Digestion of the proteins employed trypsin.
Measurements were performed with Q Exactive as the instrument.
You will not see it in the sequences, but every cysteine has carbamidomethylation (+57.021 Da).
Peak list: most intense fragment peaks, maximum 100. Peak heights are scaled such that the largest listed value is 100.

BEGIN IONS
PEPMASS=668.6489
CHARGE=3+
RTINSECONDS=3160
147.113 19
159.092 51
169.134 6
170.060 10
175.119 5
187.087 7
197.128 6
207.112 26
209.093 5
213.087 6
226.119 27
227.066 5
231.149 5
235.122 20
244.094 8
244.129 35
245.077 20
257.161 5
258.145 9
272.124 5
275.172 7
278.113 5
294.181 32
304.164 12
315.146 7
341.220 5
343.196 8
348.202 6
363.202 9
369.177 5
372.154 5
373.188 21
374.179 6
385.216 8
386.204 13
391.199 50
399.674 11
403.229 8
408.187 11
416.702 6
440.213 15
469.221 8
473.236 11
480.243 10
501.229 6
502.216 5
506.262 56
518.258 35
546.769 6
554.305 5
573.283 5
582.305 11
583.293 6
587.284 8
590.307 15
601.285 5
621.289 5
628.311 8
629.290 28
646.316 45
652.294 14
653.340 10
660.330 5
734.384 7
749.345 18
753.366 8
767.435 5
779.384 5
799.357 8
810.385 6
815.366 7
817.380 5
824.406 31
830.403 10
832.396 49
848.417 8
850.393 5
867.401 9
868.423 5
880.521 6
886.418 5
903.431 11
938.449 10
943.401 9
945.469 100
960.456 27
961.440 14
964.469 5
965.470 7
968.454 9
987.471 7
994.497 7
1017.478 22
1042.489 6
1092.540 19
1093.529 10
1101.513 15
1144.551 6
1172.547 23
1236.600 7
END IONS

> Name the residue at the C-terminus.
K = lysine.

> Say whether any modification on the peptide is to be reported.
No, there is none to report.

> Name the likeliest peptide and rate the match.
AYPHLAGNYGGAWQDQQK
Chance of being right: 99%

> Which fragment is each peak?
147.113: y1, 275.172: y2, 403.229: y3, 518.258: y4, 646.316: y5, 832.396: y6, 416.702: y6(2+), 903.431: y7, 960.456: y8, 1017.478: y9, 469.221: b4, 582.305: b5, 653.340: b6, 824.406: b8, 987.471: b9, 1101.513: b11, 1172.547: b12, 257.161: y2-H2O, 258.145: y2-NH3, 386.204: y3-NH3, 501.229: y4-NH3, 628.311: y5-H2O, 629.290: y5-NH3, 315.146: y5-NH3(2+), 815.366: y6-NH3, 408.187: y6-NH3(2+), 207.112: a2, 304.164: a3, 1144.551: a12, 278.113: int. YGG, 348.202: int. PHL, 372.154: int. QDQ, 590.307: int. PHLAGN, 159.092: W immonium

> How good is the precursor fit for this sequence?
We calculate m/z 668.6501, so the error is -1.8 ppm.

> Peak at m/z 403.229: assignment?
At m/z 403.229 the ion is y3, which denotes the last 3 residues (QQK), charge 1+.

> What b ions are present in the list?
b4, b5, b6, b8, b9, b11 and b12.